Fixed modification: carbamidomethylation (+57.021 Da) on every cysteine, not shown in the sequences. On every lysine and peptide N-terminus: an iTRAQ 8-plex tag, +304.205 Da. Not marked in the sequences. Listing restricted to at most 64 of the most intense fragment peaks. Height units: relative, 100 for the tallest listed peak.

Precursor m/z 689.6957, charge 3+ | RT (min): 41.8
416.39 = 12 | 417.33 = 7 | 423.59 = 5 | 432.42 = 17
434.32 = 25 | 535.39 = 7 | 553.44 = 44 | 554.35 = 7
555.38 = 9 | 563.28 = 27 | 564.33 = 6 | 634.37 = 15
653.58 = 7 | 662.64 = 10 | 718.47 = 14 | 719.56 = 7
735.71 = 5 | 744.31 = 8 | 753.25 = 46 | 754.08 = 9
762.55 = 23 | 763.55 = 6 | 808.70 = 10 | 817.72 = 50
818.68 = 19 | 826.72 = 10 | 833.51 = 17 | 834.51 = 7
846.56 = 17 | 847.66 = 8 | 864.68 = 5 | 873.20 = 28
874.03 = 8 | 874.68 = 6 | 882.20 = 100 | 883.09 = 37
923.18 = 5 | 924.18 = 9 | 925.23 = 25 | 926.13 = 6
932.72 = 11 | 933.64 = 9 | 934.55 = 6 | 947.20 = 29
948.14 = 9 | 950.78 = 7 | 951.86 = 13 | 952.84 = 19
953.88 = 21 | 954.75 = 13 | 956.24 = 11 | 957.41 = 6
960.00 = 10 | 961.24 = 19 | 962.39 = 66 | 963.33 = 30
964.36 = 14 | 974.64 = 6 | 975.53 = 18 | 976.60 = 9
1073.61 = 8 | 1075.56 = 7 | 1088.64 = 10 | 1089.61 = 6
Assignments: 416.39 y3 +LQR, 432.42 y6^2 +QYR, 553.44 y8^2 +IE, 653.58 y10^2 +AE, 753.25 y12^2 +AQ, 817.72 y13^2 +E, 434.32 b1 +E, 563.28 b2 +E, 634.37 b3 +A, 762.55 b4 +Q, 833.51 b5 +A, 962.39 b6 +E, 1075.56 b7 +I, 826.72 b11^2, 947.20 b13^2 +LQ, 555.38 y4-NH3, 718.47 y5-NH3, 974.64 y7-H2O, 975.53 y7-NH3, 1088.64 y8-NH3, 535.39 a2, 564.33 b2 iso1, 719.56 y5-NH3 iso1, 763.55 b4 iso1, 834.51 b5 iso1, 963.33 b6 iso1, 976.60 y7-NH3 iso1, 1089.61 y8-NH3 iso1
Peptide: EEAQAEIEQYRLQR (confidence 0.99)
Modified residues: only the fixed ones
Elemental formula: C81[13C]7H143N26[15N]O30
Explained intensity: 51%
Cleavages seen: 10 of 13
Neutral mass: 2066.065 Da

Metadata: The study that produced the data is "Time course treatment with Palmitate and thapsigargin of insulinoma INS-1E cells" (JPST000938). The sample is from Rattus rattus. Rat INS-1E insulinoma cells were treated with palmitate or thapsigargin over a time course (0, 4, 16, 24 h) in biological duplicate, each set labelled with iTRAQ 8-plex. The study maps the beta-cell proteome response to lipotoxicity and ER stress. Experimental condition: material: INS-1E insulinoma cells; strain: INS-1E. The protein sample was treated with trypsin for digestion. MS/MS on LTQ Orbitrap Velos, fragmentation by CID. Fragment masses are of low resolution, good to about 0.5 m/z.